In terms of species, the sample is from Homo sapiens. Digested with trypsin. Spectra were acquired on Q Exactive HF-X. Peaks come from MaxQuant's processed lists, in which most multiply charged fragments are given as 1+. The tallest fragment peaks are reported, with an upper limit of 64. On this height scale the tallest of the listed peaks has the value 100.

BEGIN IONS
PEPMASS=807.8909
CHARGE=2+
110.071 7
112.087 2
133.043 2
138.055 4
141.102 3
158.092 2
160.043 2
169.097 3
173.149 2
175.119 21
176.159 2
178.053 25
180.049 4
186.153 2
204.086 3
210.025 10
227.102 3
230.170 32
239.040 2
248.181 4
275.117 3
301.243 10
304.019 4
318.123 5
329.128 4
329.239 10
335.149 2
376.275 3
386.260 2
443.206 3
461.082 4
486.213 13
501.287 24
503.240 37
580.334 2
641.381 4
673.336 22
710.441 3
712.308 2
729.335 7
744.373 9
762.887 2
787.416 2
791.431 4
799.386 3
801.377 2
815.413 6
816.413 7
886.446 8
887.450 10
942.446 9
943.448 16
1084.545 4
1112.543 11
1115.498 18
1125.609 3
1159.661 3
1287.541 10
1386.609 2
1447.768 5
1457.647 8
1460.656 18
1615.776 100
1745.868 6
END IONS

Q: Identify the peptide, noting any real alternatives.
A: [+229.1629]-VGDGDAAAPEPAC[+57.0215]R
Chance of being right: 99%
Other contenders: none

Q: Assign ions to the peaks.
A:
mz,ion
175.12,y1
335.15,y2
503.24,y4
729.34,y6
942.45,y9
329.24,b1
386.26,b2
501.29,b3
673.34,b5
744.37,b6
815.41,b7
886.45,b8
1112.54,b10
158.09,y1-NH3
318.12,y2-NH3
486.21,y4-NH3
712.31,y6-NH3
301.24,a1
787.42,a7
1084.55,a10
329.13,int. PAC[+57.0215]
112.09,imm. R-NH3
133.04,imm. C(cam)
230.17,cleaved tag

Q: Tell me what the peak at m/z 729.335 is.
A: m/z: 729.335 | Ion: y6 | Description: the last 6 residues (PEPACR), charge 1+

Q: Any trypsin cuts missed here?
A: No missed cleavages.

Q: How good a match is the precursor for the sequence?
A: The m/z should be 807.8908 in theory, so the error is +0.1 ppm.